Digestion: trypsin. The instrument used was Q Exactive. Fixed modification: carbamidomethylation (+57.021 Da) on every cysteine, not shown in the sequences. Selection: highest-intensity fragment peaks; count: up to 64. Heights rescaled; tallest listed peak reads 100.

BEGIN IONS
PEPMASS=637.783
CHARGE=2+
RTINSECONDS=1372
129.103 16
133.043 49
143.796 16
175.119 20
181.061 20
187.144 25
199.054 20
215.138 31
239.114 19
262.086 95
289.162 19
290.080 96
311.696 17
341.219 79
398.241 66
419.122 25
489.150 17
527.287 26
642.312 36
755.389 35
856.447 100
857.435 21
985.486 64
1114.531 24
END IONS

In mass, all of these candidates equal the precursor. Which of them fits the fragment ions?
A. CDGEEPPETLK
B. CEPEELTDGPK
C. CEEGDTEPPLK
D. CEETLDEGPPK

Selected: D, CEETLDEGPPK. b and y ion matches: 1 for A, 3 for B, 5 for C and 10 for D.

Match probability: 0.99
Matched peaks: 341.219 is y3; 398.241 is y4; 527.287 is y5; 642.312 is y6; 755.389 is y7; 856.447 is y8; 985.486 is y9; 1114.531 is y10; 290.080 is b2; 419.122 is b3; 129.103 is y1-H2O; 133.043 is a1; 262.086 is a2; 187.144 is TL-CO internal; 215.138 is TL internal